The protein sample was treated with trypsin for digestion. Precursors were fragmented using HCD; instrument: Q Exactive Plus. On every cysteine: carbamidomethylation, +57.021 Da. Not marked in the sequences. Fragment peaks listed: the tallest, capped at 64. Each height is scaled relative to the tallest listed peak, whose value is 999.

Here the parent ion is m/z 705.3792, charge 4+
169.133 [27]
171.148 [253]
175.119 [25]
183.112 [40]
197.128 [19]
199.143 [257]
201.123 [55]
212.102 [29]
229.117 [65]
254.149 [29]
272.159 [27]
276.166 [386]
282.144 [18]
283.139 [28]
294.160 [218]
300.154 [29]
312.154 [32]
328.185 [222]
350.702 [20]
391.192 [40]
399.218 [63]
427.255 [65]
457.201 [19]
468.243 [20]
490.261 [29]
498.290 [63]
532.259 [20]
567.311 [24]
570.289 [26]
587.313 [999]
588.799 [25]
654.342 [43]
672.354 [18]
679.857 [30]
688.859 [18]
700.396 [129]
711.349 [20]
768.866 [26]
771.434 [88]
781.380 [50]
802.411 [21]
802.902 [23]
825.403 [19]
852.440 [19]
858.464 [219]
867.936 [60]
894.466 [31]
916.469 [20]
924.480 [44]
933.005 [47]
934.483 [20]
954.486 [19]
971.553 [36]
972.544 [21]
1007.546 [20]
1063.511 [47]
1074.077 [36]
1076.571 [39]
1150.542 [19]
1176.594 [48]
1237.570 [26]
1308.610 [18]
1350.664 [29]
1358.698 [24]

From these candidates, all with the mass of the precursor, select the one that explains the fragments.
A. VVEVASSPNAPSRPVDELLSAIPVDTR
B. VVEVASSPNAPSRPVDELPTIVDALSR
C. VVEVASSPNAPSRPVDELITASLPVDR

A, which is VVEVASSPNAPSRPVDELLSAIPVDTR.

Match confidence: 99%
Ions assigned:
m/z 175.119: y1
m/z 276.166: y2
m/z 391.192: y3
m/z 490.261: y4
m/z 587.313: y5
m/z 294.160: y5^2
m/z 700.396: y6
m/z 350.702: y6^2
m/z 771.434: y7
m/z 858.464: y8
m/z 971.553: y9
m/z 933.005: y17^2
m/z 1074.077: y20^2
m/z 199.143: b2
m/z 328.185: b3
m/z 427.255: b4
m/z 498.290: b5
m/z 672.354: b7
m/z 954.486: b10
m/z 867.936: b17^2
m/z 924.480: b18^2
m/z 570.289: y5-NH3
m/z 567.311: b6-H2O
m/z 654.342: b7-H2O
m/z 171.148: a2
m/z 169.133: internal-PV-CO
m/z 183.112: internal-LS-H2O
m/z 197.128: internal-PV
m/z 201.123: internal-LS
m/z 212.102: internal-PN
m/z 229.117: internal-VE
m/z 254.149: internal-LSA-H2O
m/z 272.159: internal-LSA
m/z 282.144: internal-EVA-H2O
m/z 283.139: internal-PNA
m/z 300.154: internal-EVA
m/z 312.154: internal-PVD